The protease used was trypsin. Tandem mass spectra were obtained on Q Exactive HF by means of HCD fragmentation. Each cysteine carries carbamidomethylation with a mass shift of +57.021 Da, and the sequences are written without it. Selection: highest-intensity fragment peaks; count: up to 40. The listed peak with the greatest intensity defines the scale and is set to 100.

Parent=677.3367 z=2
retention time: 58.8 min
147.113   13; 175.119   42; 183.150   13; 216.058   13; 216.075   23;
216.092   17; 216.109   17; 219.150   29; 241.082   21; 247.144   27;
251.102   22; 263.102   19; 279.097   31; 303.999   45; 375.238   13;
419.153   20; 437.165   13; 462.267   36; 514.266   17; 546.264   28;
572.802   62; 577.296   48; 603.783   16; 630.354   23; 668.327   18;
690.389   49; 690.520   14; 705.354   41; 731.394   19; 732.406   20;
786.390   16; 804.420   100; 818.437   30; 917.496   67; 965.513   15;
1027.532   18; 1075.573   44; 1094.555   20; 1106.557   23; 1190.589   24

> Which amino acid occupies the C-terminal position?
Arginine, symbol R.

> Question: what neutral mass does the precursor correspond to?
It is 1352.659 Da, since (m/z − 1.00728) × 2 gives that value.

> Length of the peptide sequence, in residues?
Its length is 12 residues.

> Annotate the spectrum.
* 175.119 = y1 +R
* 375.238 = y3 +VT
* 462.267 = y4 +S
* 577.296 = y5 +D
* 804.420 = y7 +NL
* 917.496 = y8 +I
* 1075.573 = y10 +GT
* 1190.589 = y11 +D
* 279.097 = b2 +YD
* 437.165 = b4 +GT
* 419.153 = b4-H2O
* 251.102 = a2
* 668.327 = precursor-H2O(2+)

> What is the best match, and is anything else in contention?
YDGTINLDSVTR 0.99

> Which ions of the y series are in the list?
y1, y3, y4, y5, y7, y8, y10 and y11.